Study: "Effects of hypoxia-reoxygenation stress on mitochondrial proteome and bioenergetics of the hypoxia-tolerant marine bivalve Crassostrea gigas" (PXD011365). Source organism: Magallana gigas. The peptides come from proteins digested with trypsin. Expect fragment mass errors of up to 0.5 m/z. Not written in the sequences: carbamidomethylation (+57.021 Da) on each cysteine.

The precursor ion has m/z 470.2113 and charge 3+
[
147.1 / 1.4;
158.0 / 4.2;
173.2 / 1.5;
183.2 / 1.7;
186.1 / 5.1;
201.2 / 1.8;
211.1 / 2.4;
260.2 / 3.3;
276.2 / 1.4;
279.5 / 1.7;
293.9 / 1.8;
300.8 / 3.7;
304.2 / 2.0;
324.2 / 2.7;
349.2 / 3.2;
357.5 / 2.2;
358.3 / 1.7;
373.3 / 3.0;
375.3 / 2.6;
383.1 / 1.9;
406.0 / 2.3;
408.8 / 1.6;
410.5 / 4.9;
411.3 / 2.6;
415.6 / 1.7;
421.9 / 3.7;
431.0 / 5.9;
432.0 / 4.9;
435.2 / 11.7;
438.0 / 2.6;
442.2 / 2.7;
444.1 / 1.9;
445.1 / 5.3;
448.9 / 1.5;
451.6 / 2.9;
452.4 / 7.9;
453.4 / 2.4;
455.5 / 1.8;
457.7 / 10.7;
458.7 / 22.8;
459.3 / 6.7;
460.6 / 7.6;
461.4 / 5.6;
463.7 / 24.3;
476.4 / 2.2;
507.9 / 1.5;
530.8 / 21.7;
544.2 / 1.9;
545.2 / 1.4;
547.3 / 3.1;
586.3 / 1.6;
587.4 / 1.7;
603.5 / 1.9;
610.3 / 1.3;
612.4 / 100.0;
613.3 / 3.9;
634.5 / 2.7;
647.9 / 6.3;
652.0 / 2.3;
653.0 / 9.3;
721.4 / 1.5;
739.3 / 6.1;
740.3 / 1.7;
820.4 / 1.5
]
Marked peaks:
y3+ 373.3
y9++ 530.8
y10++ 612.4
y11++ 647.9
b2+ 186.1
b3+ 349.2
a2+ 158.0
Candidates: {"NAYDDDDVKPEK": 0.99}
Modified residues: none | Formula: C59H89N15O25 | Theoretical neutral mass: 1407.6154 Da | Intensity explained: 39% | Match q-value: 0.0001 | Observed mass: 1407.612 Da